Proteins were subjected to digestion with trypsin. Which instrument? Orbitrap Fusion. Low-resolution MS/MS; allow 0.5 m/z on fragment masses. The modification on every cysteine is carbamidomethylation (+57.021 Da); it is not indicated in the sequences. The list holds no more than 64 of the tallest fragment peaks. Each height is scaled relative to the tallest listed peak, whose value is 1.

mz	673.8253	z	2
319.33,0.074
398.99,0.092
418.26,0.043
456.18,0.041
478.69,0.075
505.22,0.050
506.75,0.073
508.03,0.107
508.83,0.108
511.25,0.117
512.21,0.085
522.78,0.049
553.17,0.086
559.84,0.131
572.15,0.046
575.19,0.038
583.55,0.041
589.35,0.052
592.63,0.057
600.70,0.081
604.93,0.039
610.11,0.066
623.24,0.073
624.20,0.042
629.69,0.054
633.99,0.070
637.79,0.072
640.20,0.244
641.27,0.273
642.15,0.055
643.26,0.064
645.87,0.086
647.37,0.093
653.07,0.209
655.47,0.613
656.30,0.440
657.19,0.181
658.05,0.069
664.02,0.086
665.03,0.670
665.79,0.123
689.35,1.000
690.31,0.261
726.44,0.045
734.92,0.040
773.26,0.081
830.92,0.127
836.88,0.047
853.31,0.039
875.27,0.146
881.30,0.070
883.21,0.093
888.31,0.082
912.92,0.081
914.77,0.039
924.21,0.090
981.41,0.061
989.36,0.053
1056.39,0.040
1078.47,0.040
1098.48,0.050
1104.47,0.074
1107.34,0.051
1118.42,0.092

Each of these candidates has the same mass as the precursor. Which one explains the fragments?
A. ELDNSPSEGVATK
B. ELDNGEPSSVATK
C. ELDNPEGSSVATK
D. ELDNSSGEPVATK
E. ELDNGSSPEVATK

B, i.e. ELDNGEPSSVATK.

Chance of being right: 0.99
Peak labels:
ion	m/z
y3	319.33
y4	418.26
y5	505.22
b5-H2O	511.25
b6-H2O	640.20
b6-NH3	641.27
b6-NH3 isotope	642.15
parent-H2O++	665.03
y7	689.35
y7 isotope	690.31
y9	875.27
y10	989.36
y11	1104.47